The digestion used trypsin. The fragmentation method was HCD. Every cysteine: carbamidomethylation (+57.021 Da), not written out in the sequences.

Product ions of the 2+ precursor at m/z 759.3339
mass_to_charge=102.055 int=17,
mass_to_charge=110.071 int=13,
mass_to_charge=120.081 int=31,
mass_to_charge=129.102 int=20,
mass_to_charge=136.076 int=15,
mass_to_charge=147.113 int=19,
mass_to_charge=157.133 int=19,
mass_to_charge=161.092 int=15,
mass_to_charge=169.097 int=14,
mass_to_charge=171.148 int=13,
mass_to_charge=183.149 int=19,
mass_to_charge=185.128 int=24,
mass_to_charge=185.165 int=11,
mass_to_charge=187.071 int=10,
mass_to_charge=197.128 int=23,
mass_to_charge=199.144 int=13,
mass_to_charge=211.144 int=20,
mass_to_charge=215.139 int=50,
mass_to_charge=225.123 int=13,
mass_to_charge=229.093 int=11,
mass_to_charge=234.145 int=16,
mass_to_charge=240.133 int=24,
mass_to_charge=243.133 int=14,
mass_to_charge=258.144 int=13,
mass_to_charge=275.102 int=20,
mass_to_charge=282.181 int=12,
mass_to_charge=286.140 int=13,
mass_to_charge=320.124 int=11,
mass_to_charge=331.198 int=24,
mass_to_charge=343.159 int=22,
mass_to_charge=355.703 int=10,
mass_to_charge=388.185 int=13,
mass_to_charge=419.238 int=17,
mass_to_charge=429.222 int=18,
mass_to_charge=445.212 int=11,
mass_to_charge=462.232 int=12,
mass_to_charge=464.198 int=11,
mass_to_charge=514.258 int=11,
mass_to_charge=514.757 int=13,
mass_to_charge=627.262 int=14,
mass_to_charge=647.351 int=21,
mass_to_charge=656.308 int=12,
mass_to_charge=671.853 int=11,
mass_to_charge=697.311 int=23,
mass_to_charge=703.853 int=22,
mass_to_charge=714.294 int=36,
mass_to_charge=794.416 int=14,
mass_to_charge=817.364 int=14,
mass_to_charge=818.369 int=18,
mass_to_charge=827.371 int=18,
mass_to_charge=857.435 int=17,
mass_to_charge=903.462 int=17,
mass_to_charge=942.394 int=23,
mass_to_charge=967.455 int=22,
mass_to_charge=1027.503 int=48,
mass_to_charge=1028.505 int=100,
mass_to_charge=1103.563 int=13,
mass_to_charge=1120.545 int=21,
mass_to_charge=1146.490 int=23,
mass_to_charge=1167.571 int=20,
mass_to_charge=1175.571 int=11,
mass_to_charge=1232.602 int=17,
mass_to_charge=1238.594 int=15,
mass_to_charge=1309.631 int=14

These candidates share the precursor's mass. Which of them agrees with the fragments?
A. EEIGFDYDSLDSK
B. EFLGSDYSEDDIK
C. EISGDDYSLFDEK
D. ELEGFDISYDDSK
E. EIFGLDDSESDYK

The answer is D, ELEGFDISYDDSK.

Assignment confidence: 0.99
Peak assignments:
a1: 102.055
Imm-F: 120.081
y1-H2O: 129.102
Imm-Y: 136.076
y1: 147.113
a2: 215.139
b2-H2O: 225.123
y2: 234.145
b2: 243.133
int GFD: 320.124
y4: 464.198
y5: 627.262
y6: 714.294
y7: 827.371
y10: 1146.490